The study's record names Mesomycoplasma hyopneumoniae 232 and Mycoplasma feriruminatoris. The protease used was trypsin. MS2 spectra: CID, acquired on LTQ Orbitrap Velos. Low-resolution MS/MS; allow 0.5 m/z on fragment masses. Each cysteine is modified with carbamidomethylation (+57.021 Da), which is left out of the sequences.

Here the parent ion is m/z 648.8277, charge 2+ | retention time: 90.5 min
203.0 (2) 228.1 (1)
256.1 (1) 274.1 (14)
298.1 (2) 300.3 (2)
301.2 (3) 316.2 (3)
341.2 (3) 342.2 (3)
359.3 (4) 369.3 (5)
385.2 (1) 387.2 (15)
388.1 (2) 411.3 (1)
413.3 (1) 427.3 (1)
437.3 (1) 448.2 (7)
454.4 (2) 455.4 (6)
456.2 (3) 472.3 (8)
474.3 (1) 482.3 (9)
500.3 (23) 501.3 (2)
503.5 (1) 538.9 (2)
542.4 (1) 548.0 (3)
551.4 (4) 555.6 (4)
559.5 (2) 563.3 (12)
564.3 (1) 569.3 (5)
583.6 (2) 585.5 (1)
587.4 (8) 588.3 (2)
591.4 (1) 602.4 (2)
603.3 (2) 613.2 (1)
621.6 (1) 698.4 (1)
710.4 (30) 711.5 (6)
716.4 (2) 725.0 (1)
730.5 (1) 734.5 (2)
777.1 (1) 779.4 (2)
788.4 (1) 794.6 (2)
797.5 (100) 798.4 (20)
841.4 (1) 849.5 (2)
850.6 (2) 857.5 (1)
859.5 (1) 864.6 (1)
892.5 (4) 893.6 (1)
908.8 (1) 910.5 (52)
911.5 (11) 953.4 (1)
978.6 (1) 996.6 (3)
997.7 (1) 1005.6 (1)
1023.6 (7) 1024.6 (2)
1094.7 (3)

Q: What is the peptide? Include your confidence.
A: SDALLSFDFGPK (confidence 99%)

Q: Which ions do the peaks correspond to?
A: 203.0 -> b2, 274.1 -> b3, 301.2 -> y3, 359.3 -> a4, 369.3 -> b4-H2O, 387.2 -> b4, 388.1 -> b4 M+1, 448.2 -> y4, 472.3 -> a5, 482.3 -> b5-H2O, 500.3 -> b5, 501.3 -> b5 M+1, 548.0 -> y10²⁺, 563.3 -> y5, 564.3 -> y5 M+1, 569.3 -> b6-H2O, 587.4 -> b6, 588.3 -> b6 M+1, 710.4 -> y6, 711.5 -> y6 M+1, 716.4 -> b7-H2O, 734.5 -> b7, 779.4 -> y7-H2O, 797.5 -> y7, 798.4 -> y7 M+1, 892.5 -> y8-H2O, 893.6 -> y8-H2O M+1, 910.5 -> y8, 911.5 -> y8 M+1, 996.6 -> b9, 997.7 -> b9 M+1, 1023.6 -> y9, 1024.6 -> y9 M+1, 1094.7 -> y10

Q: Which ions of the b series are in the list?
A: b2, b3, b4, b5, b6, b7 and b9.

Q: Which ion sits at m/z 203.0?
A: What appears at m/z 203.0 is b2, namely the first 2 residues (SD), charge 1+.

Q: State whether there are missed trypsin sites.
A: There are none.